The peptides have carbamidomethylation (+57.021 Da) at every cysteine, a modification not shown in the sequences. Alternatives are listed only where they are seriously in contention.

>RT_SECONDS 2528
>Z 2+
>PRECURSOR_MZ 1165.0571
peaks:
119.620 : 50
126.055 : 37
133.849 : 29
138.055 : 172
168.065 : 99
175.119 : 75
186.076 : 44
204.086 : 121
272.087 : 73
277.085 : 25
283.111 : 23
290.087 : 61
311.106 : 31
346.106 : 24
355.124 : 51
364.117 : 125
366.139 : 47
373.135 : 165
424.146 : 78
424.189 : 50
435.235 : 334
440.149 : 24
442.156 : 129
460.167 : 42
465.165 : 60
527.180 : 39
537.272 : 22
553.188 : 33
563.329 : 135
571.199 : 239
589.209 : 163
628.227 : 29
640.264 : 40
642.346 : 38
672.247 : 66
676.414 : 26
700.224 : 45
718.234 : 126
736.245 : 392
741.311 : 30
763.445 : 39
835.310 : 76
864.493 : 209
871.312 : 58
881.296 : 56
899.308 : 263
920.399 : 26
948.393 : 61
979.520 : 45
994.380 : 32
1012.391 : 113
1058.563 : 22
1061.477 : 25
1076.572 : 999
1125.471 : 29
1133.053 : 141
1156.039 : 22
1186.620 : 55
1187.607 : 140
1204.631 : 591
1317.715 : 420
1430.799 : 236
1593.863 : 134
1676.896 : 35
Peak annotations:
* 175.119 = y(1) +R
* 435.235 = y(3) +PY
* 563.329 = y(4) +K
* 676.414 = y(5) +I
* 763.445 = y(6) +S
* 864.493 = y(7) +T
* 979.520 = y(8) +D
* 1076.572 = y(9) +P
* 1204.631 = y(10) +Q
* 1317.715 = y(11) +I
* 1430.799 = y(12) +L
* 1593.863 = y(13) +Y
* 272.087 = b(3) +(+27.99)-GGE
* 373.135 = b(4) +T
* 460.167 = b(5) +S
* 589.209 = b(6) +E
* 736.245 = b(7) +M(+15.99)
* 899.308 = b(8) +Y
* 1012.391 = b(9) +L
* 1125.471 = b(10) +I
* 1058.563 = y(9)-H2O
* 1186.620 = y(10)-H2O
* 1187.607 = y(10)-NH3
* 1676.896 = y(14)-CH4SO
* 355.124 = b(4)-H2O
* 442.156 = b(5)-H2O
* 571.199 = b(6)-H2O
* 672.247 = b(7)-CH4SO
* 718.234 = b(7)-H2O
* 835.310 = b(8)-CH4SO
* 881.296 = b(8)-H2O
* 948.393 = b(9)-CH4SO
* 994.380 = b(9)-H2O
* 1061.477 = b(10)-CH4SO
* 871.312 = a(8)
* 1133.053 = precursor-CH4SO++
* 1156.039 = precursor-H2O++
* 277.085 = internal-EM(+15.99)
* 283.111 = internal-M(+15.99)Y-CO
* 311.106 = internal-M(+15.99)Y
* 346.106 = internal-SEM(+15.99)-H2O
* 364.117 = internal-SEM(+15.99)
* 424.189 = internal-M(+15.99)YL
* 440.149 = internal-EM(+15.99)Y
* 465.165 = internal-TSEM(+15.99)
* 527.180 = internal-SEM(+15.99)Y
* 537.272 = internal-M(+15.99)YLI
* 642.346 = internal-PDTSIK
Candidates, best first:
- (+27.99)-GGETSEM(+15.99)YLIQPDTSIKPYR [very likely, 85%]
Modifications: formylation on the N-terminus and oxidation on M7 | Molecular formula: C101H157N25O36S | Share of listed intensity explained: 87% | Bonds covered: 16 of 19 | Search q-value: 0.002 | Precursor neutral mass: 2328.100 Da | Residues whose order the peaks leave open: G1-E3, P18-Y19

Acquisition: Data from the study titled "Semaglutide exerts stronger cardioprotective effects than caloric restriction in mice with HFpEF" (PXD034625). Organism: Mus musculus. Proteins from plasma digested with trypsin, peptides fractionated offline (Dionex Ultimate 3000), separated by Easy-nLC 1200 and measured on Orbitrap Exploris 480 or Q Exactive HF; DDA library runs, DIA for samples. Experimental condition: material: blood plasma. Digestion: trypsin. How were the ions fragmented? By HCD.